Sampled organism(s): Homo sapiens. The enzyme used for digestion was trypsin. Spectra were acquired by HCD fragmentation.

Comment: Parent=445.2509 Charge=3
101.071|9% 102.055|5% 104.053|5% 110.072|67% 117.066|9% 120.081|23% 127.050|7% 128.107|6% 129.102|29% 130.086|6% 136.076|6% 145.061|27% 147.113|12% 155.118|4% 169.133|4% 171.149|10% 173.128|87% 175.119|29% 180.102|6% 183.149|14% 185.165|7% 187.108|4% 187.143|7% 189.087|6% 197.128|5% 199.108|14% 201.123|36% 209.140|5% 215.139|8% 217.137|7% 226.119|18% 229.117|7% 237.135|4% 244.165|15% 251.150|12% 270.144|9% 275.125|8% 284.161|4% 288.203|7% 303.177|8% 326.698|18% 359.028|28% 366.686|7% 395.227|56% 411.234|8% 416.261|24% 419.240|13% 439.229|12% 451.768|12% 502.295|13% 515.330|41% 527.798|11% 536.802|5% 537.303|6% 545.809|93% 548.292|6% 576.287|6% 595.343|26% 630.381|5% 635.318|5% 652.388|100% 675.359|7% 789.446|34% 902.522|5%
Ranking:
* [+43.0058]-TVSTLHHVLQR	0.99
Intensity explained: 61%
Taxon: Homo sapiens
Observed mass: 1332.731 Da
Order taken from the database: none
Marked peaks:
101.071|9%[Q immonium] 102.055|5%[n/a] 104.053|5%[n/a] 110.072|67%[H immonium] 117.066|9%[a1] 120.081|23%[n/a] 127.050|7%[n/a] 128.107|6%[n/a] 129.102|29%[n/a] 130.086|6%[n/a] 136.076|6%[n/a] 145.061|27%[b1] 147.113|12%[n/a] 155.118|4%[n/a] 169.133|4%[n/a] 171.149|10%[n/a] 173.128|87%[n/a] 175.119|29%[y1] 180.102|6%[n/a] 183.149|14%[n/a] 185.165|7%[n/a] 187.108|4%[VS internal] 187.143|7%[TL-28 internal] 189.087|6%[ST internal] 197.128|5%[TL-18 internal] 199.108|14%[n/a] 201.123|36%[n/a] 209.140|5%[HV-28 internal] 215.139|8%[TL internal] 217.137|7%[n/a] 226.119|18%[b2-18] 229.117|7%[n/a] 237.135|4%[HV internal] 244.165|15%[n/a] 251.150|12%[LH internal] 270.144|9%[n/a] 275.125|8%[HH internal] 284.161|4%[n/a] 288.203|7%[n/a] 303.177|8%[y2] 326.698|18%[y5^2+] 359.028|28%[n/a] 366.686|7%[n/a] 395.227|56%[y6^2+] 411.234|8%[n/a] 416.261|24%[y3] 419.240|13%[n/a] 439.229|12%[STLH internal] 451.768|12%[y7^2+] 502.295|13%[y8^2+] 515.330|41%[y4] 527.798|11%[n/a] 536.802|5%[y9-18^2+] 537.303|6%[y9-18^2+ iso1] 545.809|93%[y9^2+] 548.292|6%[n/a] 576.287|6%[n/a] 595.343|26%[y10^2+] 630.381|5%[n/a] 635.318|5%[n/a] 652.388|100%[y5] 675.359|7%[n/a] 789.446|34%[y6] 902.522|5%[n/a]